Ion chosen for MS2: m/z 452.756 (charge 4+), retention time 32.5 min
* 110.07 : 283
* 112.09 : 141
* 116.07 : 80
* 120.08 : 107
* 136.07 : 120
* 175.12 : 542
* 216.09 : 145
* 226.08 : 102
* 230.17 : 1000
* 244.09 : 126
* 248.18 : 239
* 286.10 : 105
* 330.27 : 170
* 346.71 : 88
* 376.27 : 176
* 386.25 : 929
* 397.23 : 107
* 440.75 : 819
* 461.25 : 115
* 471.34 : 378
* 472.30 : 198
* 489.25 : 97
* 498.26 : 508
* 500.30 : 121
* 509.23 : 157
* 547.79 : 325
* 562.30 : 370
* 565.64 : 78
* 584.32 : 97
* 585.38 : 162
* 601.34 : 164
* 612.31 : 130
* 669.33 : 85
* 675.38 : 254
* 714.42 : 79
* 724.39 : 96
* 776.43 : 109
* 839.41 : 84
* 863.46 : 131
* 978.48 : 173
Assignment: IK(tmt)NEVDSTLTFRR [0.99]
PTMs: a TMT 6/10/11-plex tag on K2; Molecular formula: C76[13C]4H135N22[15N]O24; Monoisotopic mass: 1807.0155 Da; Share of listed intensity explained: 71%; Bond coverage: 9 of 12; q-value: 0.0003; Source protein: Succinate dehydrogenase [ubiquinone] iron-sulfur subunit, mitochondrial (Sdhb, Q9CQA3); Protein positions: 81-93; Species: Mus musculus; Order taken from the database: L9-R12
Marked peaks: 112.09 imm. R-NH3 | 120.08 imm. F | 175.12 y1 | 216.09 internal NE-CO | 226.08 internal NE-H2O | 230.17 whole tag | 244.09 internal NE | 346.71 y5++ | 397.23 y6++ | 440.75 y7++ | 461.25 y3-NH3 | 471.34 b2 | 472.30 internal K(tmt)N | 489.25 y8-H2O++ | 498.26 y8++ | 547.79 y9++ | 562.30 y4-NH3 | 565.64 y12+++ | 585.38 b3 | 601.34 internal K(tmt)NE | 612.31 y10++ | 669.33 y11++ | 675.38 y5-NH3 | 714.42 b4 | 776.43 y6-NH3 | 863.46 y7-NH3 | 978.48 y8-NH3

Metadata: This one is from Mus musculus. Sample conditions: run type: fraction series; material: striatum; mixed conditions: vehicle + L-dopa and sitagliptin + L-dopa; fraction: fraction 01. Cleavage enzyme: trypsin. Run on Orbitrap Exploris 240, fragmented with HCD.